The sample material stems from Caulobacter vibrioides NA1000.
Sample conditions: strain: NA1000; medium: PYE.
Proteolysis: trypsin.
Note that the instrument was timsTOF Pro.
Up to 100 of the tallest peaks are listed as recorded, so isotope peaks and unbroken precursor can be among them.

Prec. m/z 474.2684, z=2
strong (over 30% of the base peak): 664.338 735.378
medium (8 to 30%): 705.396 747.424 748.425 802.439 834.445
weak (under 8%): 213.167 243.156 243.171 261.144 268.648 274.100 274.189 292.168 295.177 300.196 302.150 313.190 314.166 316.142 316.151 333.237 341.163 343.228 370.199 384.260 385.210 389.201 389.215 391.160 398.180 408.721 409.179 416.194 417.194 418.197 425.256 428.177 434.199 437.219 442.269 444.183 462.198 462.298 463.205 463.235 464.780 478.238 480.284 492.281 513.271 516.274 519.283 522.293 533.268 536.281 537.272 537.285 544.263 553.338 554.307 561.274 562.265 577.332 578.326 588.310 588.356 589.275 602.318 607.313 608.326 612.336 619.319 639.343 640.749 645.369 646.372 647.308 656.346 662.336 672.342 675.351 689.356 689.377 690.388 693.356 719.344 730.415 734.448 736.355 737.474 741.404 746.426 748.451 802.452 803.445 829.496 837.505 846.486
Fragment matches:
268.65 → y(4)(2+)
274.19 → y(2)
389.22 → y(3)
391.16 → internal-GAFD
408.72 → y(8)-H2O(2+)
536.28 → y(4)
537.29 → y(4) 13C
607.31 → y(5)
647.31 → y(6)-NH3
656.35 → b(7)-H2O
664.34 → y(6)
735.38 → y(7)
834.45 → y(8)
Peptide candidates:
1. LVAGAFDVR - firm, 99%
Modifications: none
Elemental formula: C43H70N12O12
Matched intensity: 47%
Bond coverage: 7 of 8
From protein: TonB-dependent receptor (CCNA_00700, A0A0H3C632)
Precursor neutral mass: 946.522 Da
Another precursor seems to contribute: FPGAPYGLK [z=2] - b(3) 302.15, y(4) 480.28, y(5) 577.33, y(7) 705.40, y(8) 802.44